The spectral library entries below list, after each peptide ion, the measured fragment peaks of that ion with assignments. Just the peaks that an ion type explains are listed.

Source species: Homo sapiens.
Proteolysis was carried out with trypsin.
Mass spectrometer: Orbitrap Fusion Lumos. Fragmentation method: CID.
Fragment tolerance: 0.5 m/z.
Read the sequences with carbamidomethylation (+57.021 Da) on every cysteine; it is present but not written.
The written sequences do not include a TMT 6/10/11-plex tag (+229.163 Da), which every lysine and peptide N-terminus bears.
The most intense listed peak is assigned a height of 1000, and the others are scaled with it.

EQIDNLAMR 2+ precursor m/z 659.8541
715.4 <1000> = b4
604.4 <969> = y5
651.0 <809> = precursor-H2O^2
1013.6 <194> = b7
960.6 <186> = y8
1144.6 <186> = b8
829.4 <159> = b5
487.3 <139> = b2
600.5 <117> = b3
832.5 <76> = y7
719.4 <74> = y6
716.3 <68> = b4 isotope
Certainty: 99%

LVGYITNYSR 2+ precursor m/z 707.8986
1072.6 <1000> = y9
973.6 <936> = y8
343.3 <489> = b1
699.0 <472> = precursor-H2O^2
775.6 <426> = b5
662.5 <399> = b4
442.3 <365> = b2
990.6 <259> = b7
315.3 <240> = a1
876.6 <228> = b6
1240.7 <208> = b9
753.5 <189> = y6
499.4 <185> = b3
1153.7 <162> = b8
640.4 <160> = y5
916.5 <158> = y7
414.3 <100> = a2
634.4 <78> = a4
1073.6 <69> = y9 isotope
539.3 <66> = y4
974.6 <64> = y8 isotope
522.3 <53> = y4-NH3
408.2 <52> = y3-NH3
858.6 <40> = b6-H2O
972.7 <38> = b7-H2O
425.3 <38> = y3
623.3 <33> = y5-NH3
1125.7 <31> = a8
747.5 <31> = a5
1222.8 <30> = b9-H2O
245.1 <26> = y2-NH3
Certainty: 99%